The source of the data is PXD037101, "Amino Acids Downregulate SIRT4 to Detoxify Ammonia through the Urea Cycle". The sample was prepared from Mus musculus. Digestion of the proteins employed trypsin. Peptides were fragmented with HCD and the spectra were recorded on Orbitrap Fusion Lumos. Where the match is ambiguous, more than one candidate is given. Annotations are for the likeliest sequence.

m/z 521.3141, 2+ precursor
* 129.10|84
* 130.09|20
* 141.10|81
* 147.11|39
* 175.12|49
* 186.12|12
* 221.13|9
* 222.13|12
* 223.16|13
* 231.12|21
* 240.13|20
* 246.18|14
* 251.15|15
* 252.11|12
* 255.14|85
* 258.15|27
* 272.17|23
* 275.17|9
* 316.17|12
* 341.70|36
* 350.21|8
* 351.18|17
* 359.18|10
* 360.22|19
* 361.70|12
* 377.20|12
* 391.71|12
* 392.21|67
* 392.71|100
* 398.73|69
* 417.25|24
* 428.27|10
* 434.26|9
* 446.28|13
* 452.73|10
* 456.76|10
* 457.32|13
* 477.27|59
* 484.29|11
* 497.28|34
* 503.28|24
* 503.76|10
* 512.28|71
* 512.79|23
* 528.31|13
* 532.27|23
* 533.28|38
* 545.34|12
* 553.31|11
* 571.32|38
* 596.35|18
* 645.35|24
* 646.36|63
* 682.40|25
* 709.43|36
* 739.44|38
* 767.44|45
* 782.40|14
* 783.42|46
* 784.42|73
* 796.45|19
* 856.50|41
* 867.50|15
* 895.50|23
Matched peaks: 147.11 = y1, 246.18 = y2, 497.28 = y4, 596.35 = y5, 709.43 = y6, 856.50 = y7, 446.28 = b3, 545.34 = b4, 682.40 = b5, 341.70 = b5²⁺, 796.45 = b6, 398.73 = b6²⁺, 895.50 = b7, 129.10 = y1-H2O, 130.09 = y1-NH3, 316.17 = b2-NH3, 428.27 = b3-H2O, 528.31 = b4-NH3, 351.18 = internal VHN
First choice: K[Carbamidomethyl]FLVHNVK
Match probability: 0.80
Could also be: [Carbamidomethyl]-KFLVHNVK [0.10]
The site of the modification is ambiguous.
Species: Mus musculus
Measured neutral mass: 1040.614 Da